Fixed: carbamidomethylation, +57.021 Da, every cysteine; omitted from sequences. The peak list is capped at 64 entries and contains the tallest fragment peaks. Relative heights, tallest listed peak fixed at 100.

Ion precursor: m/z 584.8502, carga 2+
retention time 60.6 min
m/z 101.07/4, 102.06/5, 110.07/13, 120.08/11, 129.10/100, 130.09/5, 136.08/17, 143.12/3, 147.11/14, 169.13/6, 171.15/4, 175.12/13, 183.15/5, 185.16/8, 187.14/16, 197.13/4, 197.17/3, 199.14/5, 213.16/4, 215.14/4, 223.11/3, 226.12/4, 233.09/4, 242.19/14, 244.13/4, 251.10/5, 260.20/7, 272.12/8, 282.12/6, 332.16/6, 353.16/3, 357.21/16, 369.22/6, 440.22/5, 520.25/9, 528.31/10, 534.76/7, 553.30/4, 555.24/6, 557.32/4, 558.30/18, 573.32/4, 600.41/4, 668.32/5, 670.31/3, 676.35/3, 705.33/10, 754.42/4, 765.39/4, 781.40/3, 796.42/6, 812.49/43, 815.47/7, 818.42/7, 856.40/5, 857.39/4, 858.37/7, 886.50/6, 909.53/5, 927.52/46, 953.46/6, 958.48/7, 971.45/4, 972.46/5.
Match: LKDPDNIILK (prob. 0.99)
Error: -0.4 ppm | Share of listed intensity explained: 46% | Bonds covered: 7 of 9 | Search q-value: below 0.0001
Fragment assignments: 129.10 is y1-H2O, 130.09 is y1-NH3, 147.11 is y1, 242.19 is b2, 260.20 is y2, 357.21 is b3, 440.22 is int(PDNI), 528.31 is y9²⁺, 553.30 is int(PDNII), 600.41 is y5, 796.42 is b7, 812.49 is y7, 927.52 is y8

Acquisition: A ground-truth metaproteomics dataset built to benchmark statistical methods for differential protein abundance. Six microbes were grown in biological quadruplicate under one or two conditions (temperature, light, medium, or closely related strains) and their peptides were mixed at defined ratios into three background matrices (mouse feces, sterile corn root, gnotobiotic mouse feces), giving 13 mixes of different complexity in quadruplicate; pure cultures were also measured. Digest: trypsin. Mass spectrometer Orbitrap Exploris 480, fragmentation HCD.